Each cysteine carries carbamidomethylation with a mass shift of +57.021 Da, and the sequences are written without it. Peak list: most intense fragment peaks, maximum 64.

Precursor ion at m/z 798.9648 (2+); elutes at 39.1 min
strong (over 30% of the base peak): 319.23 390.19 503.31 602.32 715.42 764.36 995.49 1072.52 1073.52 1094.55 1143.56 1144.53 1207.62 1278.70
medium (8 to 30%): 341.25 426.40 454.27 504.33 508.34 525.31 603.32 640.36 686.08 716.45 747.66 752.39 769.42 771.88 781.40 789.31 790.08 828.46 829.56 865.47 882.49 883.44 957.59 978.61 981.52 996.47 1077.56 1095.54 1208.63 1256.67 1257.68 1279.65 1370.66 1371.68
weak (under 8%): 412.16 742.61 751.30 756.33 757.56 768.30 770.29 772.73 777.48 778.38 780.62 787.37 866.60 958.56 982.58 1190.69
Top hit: ILNIADEIIVLAN[Deamidated]GK
Conf.: fairly high
PTMs: deamidation on N13
Molecular formula: C72H125N17O23
Precursor mass error: +1.0 ppm
Matched intensity: 87%
Bonds covered: 12 of 14
Measured neutral mass: 1595.915 Da
Order not fixed by the main ion series: N13-K15
Matched peaks: 319.23 (y(3)), 341.25 (b(3)), 390.19 (y(4)), 454.27 (b(4)), 503.31 (y(5)), 504.33 (y(5) iso1), 508.34 (b(5)-NH3), 525.31 (b(5)), 602.32 (y(6)), 603.32 (y(6) iso1), 640.36 (b(6)), 686.08 (y(13)(2+)), 715.42 (y(7)), 716.45 (y(7) iso1), 742.61 (y(14)(2+)), 751.30 (b(7)-H2O), 752.39 (b(7)-NH3), 769.42 (b(7)), 770.29 (b(7) iso1), 790.08 (precursor-H2O(2+)), 828.46 (y(8)), 829.56 (y(8) iso1), 865.47 (b(8)-NH3), 866.60 (b(8)-NH3 iso1), 882.49 (b(8)), 883.44 (b(8) iso1), 957.59 (y(9)), 958.56 (y(9) iso1), 978.61 (b(9)-NH3), 995.49 (b(9)), 996.47 (b(9) iso1), 1072.52 (y(10)), 1073.52 (y(10) iso1), 1077.56 (b(10)-NH3), 1094.55 (b(10)), 1095.54 (b(10) iso1), 1143.56 (y(11)), 1144.53 (y(11) iso1), 1190.69 (b(11)-NH3), 1207.62 (b(11)), 1208.63 (b(11) iso1), 1256.67 (y(12)), 1257.68 (y(12) iso1), 1278.70 (b(12)), 1279.65 (b(12) iso1), 1370.66 (y(13)), 1371.68 (y(13) iso1)

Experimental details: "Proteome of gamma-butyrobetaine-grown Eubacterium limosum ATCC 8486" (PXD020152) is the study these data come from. The sample was taken from Eubacterium limosum. Experimental condition: strain: ATCC 8486; genome: CP019962.1; material: cells; treatment: gamma-butyrobetaine as growth substrate; dose: 50 mM; medium: defined anaerobic low salt medium. Cleaved with trypsin. Spectra from Orbitrap Fusion. Fragments were measured at unit resolution, so match them within 0.5 m/z.